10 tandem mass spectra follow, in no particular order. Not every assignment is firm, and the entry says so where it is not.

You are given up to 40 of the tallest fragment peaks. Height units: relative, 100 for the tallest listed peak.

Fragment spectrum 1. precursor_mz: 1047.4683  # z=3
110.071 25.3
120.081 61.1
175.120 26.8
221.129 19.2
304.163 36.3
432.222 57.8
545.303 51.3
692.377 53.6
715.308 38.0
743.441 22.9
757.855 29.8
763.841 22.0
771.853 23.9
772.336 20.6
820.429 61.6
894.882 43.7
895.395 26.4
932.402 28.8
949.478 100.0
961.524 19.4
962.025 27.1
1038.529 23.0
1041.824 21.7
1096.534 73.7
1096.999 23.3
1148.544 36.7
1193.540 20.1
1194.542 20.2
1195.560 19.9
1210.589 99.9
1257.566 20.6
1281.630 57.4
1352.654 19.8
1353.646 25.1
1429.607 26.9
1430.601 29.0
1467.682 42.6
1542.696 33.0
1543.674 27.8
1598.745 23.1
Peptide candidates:
1. FTLDC[Carbamidomethyl]TH[Carbamidomethyl]PVEDGIMDAANFEQFLQER (outside chance, 25%)
2. FTLD[Carbamidomethyl]C[Carbamidomethyl]THPVEDGIMDAANFEQFLQER (outside chance, 10%)
3. anything else (favoured, 65%)
Precursor neutral mass: 3139.383 Da
Peak labels for the leading candidate: imm H at 110.071 | imm F at 120.081 | y1 at 175.120 | a2 at 221.129 | y2 at 304.163 | y3 at 432.222 | y4 at 545.303 | y5 at 692.377 | b12++ at 715.308 | b13++ at 771.853 | y6 at 820.429 | b15++ at 894.882 | b7 at 932.402 | y7 at 949.478 | y8 at 1096.534 | y9-NH3 at 1193.540 | y9-NH3 isotope at 1194.542 | y9 at 1210.589 | b10 at 1257.566 | y10 at 1281.630 | y11 at 1352.654 | y11 isotope at 1353.646 | b12 at 1429.607 | b12 isotope at 1430.601 | y12 at 1467.682 | b13 at 1542.696 | y13 at 1598.745

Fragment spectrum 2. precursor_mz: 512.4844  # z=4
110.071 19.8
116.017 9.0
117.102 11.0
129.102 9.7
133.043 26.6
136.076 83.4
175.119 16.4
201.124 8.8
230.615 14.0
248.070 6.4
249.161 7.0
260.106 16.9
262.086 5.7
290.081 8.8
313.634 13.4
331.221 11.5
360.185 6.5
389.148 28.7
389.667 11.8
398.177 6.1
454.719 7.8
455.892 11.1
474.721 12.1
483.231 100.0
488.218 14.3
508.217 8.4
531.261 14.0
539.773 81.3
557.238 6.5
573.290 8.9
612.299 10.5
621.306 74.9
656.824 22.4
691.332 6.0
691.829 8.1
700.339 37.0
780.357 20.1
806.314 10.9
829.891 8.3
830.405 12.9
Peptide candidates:
1. VC[Carbamidomethyl]EVC[Carbamidomethyl]SAYLGLHDN[Ammonia-loss]DRR (favoured, 70%)
2. anything else (outside chance, 30%)
Precursor neutral mass: 2045.908 Da
Peak labels: imm H at 110.071 | imm C(cam) at 133.043 | imm Y at 136.076 | y1 at 175.119 | internal C[Carbamidomethyl]S at 248.070 | b2 at 260.106 | internal C[Carbamidomethyl]E-CO at 262.086 | internal C[Carbamidomethyl]E at 290.081 | y2 at 331.221 | y9+++ at 360.185 | b3 at 389.148 | y6-NH3++ at 389.667 | y6++ at 398.177 | y7++ at 454.719 | y8-NH3++ at 474.721 | y8++ at 483.231 | b4 at 488.218 | y9-NH3++ at 531.261 | y9++ at 539.773 | y10-H2O++ at 612.299 | y10++ at 621.306 | y11++ at 656.824 | y12-H2O++ at 691.332 | y12-NH3++ at 691.829 | y12++ at 700.339 | y13++ at 780.357 | b7 at 806.314 | y14++ at 829.891

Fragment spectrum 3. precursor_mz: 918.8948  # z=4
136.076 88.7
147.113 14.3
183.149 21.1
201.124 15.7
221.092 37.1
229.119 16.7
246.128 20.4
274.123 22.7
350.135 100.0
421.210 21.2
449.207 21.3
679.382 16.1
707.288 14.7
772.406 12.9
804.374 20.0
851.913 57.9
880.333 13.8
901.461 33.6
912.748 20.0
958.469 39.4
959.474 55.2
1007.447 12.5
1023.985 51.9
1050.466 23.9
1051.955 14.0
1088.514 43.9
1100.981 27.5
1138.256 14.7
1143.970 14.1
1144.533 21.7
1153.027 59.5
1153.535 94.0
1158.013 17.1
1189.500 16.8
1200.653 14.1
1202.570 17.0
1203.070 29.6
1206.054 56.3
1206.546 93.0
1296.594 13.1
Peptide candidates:
1. C[Carbamidomethyl]LIC[Carbamidomethyl]MDSYSMPLTSIQC[Carbamidomethyl]WHVHC[Carbamidomethyl]EEC[Carbamidomethyl]WLR with an M+1 precursor (uncertain, 60%)
2. anything else (uncertain, 40%)
Precursor neutral mass: 3671.550 Da (M+1 peak)
Peak labels: imm Y at 136.076 | a2 at 246.128 | b2 at 274.123 | y18+++ at 804.374 | b7 at 880.333 | y15++ at 1050.466 | y16++ at 1100.981 | y8 at 1189.500 | y18++ at 1206.054 | y18++ isotope at 1206.546

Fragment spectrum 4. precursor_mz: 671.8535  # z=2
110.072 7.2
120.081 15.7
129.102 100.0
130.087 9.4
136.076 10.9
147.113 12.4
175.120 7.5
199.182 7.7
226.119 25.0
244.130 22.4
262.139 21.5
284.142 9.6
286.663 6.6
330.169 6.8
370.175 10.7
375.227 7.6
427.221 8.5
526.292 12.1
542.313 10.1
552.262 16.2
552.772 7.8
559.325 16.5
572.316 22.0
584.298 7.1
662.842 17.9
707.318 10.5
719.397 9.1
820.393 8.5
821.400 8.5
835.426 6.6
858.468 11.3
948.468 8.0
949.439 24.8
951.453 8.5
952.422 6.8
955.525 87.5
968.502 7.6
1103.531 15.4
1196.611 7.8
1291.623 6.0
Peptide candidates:
1. GSDKPWPSLLDK (secure, 99%)
Backbone bonds with an ion: 6 of 11; Precursor neutral mass: 1341.692 Da
Peak labels: y1-H2O at 129.102 | y1-NH3 at 130.087 | y1 at 147.113 | y2-H2O at 244.130 | y2 at 262.139 | b4-H2O at 370.175 | y3 at 375.227 | y9++ at 542.313 | parent-H2O++ at 662.842 | y7 at 858.468 | b9-NH3 at 951.453 | y8 at 955.525 | b9 at 968.502 | b11 at 1196.611

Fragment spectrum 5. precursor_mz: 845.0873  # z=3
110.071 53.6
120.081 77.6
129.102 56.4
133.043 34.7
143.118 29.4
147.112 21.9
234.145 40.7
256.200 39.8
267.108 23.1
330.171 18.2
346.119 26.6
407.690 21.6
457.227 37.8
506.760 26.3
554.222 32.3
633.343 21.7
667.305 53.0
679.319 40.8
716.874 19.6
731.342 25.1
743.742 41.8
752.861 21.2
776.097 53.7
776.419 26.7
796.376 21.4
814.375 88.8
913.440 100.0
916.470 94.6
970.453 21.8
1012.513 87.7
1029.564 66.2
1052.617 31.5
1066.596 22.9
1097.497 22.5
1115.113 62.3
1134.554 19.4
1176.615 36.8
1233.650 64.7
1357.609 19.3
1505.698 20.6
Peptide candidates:
1. HESAEIFVVC[Carbamidomethyl]QGFLAPDK[Carbamidomethyl]VDSK (outside chance, 25%)
2. HESAEIFVVC[Carbamidomethyl]QGFLAPDKVD[Carbamidomethyl]SK (outside chance, 25%)
3. HESAEIFVVC[Carbamidomethyl]QGFLAPD[Carbamidomethyl]KVDSK (outside chance, 20%)
4. anything else (outside chance, 30%)
Precursor neutral mass: 2532.240 Da
Peak labels for the leading candidate: imm H at 110.071 | imm F at 120.081 | y1-H2O at 129.102 | imm C(cam) at 133.043 | y1 at 147.112 | y2 at 234.145 | b2 at 267.108 | internal C[Carbamidomethyl]QG at 346.119 | b7++ at 407.690 | b8++ at 457.227 | b9++ at 506.760 | b5 at 554.222 | b6 at 667.305 | b12++ at 679.319 | b13++ at 752.861 | b7-H2O at 796.376 | b7 at 814.375 | b8 at 913.440 | y8 at 916.470 | b9 at 1012.513 | y9 at 1029.564 | y10 at 1176.615 | y11 at 1233.650 | b12 at 1357.609

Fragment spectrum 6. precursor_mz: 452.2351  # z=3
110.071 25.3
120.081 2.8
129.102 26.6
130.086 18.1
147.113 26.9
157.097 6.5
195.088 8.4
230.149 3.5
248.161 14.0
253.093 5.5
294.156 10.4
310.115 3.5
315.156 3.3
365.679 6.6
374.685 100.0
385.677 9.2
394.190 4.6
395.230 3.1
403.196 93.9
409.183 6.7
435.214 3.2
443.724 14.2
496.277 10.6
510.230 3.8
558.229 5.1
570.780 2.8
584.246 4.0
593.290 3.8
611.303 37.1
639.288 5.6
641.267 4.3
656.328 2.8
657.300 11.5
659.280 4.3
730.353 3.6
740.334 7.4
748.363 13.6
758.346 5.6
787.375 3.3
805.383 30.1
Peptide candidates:
1. LTGQAEVHALC[Carbamidomethyl]R (uncertain, 45%)
2. anything else (uncertain, 55%)
Precursor neutral mass: 1353.683 Da
Peak labels: imm H at 110.071 | y10++ at 570.780 | y5 at 656.328

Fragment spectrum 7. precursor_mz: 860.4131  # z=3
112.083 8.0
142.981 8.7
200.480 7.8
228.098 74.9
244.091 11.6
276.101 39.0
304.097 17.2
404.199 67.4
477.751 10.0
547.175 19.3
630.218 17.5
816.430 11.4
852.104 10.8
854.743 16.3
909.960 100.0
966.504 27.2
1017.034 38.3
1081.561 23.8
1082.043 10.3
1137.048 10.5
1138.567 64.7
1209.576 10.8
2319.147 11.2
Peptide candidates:
1. [Carbamidomethyl]-DMNETLPGERPDTIHLEGLPC[Carbamidomethyl]K (outside chance, 15%)
2. D[Carbamidomethyl]MNETLPGERPDTIHLEGLPC[Carbamidomethyl]K (outside chance, 10%)
3. DM[Carbamidomethyl]NETLPGERPDTIHLEGLPC[Carbamidomethyl]K (outside chance, 10%)
4. anything else (favoured, 65%)
Precursor neutral mass: 2578.217 Da
Peak labels for the leading candidate: internal NE at 244.091 | a2 at 276.101 | b2 at 304.097 | y3 at 404.199 | b4 at 547.175 | b5-H2O at 630.218 | y7 at 816.430 | parent-NH3+++ at 854.743 | y16++ at 909.960 | y17++ at 966.504 | y18++ at 1017.034 | y19++ at 1081.561 | b20++ at 1137.048 | y20++ at 1138.567

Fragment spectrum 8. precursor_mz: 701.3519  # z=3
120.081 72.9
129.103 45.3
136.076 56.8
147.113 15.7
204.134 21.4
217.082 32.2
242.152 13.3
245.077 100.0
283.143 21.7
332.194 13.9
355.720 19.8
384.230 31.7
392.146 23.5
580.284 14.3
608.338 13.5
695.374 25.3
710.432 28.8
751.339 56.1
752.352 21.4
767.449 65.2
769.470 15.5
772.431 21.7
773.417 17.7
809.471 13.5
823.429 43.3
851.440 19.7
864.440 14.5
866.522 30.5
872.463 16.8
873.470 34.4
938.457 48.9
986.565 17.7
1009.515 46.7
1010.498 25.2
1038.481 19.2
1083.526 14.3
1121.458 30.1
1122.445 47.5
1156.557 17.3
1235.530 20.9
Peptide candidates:
1. KSARPAVGVGDTGMEDANAVR with an M+1 precursor (uncertain, 60%)
2. anything else (uncertain, 40%)
Precursor neutral mass: 2101.034 Da (M+1 peak)
Peak labels: b7++ at 355.720 | b8++ at 384.230 | b7 at 710.432 | b8 at 767.449 | b9 at 866.522 | y12 at 1235.530

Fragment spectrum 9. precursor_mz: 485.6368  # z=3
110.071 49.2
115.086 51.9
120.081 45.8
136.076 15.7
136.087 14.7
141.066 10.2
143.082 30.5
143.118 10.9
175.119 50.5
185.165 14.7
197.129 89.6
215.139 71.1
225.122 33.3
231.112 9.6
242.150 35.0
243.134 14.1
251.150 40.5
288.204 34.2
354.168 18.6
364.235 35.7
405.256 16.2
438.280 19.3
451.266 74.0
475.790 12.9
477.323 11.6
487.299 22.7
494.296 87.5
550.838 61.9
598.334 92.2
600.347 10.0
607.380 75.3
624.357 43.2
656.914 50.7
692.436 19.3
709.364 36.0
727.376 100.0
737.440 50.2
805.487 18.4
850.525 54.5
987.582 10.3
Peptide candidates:
1. AAVLLHLLHNVVR (secure, 99%)
Backbone bonds with an ion: 10 of 12; Precursor neutral mass: 1453.889 Da
Peak labels: imm H at 110.071 | a2 at 115.086 | b2 at 143.082 | y1 at 175.119 | b3 at 242.150 | internal LH at 251.150 | internal LLH at 364.235 | y10+++ at 405.256 | y11+++ at 438.280 | y4 at 487.299 | y8++ at 494.296 | y9++ at 550.838 | y10++ at 607.380 | y5 at 624.357 | y11++ at 656.914 | y12++ at 692.436 | y6 at 737.440 | y7 at 850.525 | y8 at 987.582

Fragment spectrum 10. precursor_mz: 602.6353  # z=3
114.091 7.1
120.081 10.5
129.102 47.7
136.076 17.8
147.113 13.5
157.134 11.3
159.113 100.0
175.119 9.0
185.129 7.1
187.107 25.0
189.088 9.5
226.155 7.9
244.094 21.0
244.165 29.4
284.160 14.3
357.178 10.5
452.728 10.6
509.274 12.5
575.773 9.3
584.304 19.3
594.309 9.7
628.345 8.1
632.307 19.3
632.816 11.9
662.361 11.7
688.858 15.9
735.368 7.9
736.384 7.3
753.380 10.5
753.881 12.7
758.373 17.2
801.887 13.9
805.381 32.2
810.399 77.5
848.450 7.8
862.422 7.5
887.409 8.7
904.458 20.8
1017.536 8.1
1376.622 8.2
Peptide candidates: unidentified
Precursor neutral mass: 1804.884 Da

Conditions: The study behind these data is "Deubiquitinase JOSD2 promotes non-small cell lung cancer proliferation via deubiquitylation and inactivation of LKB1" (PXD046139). Sample species: Homo sapiens. Recorded for this sample: material: cell lysate affinity pull-down. The proteins had been digested by trypsin. Spectra from Q Exactive Plus, fragmentation method HCD.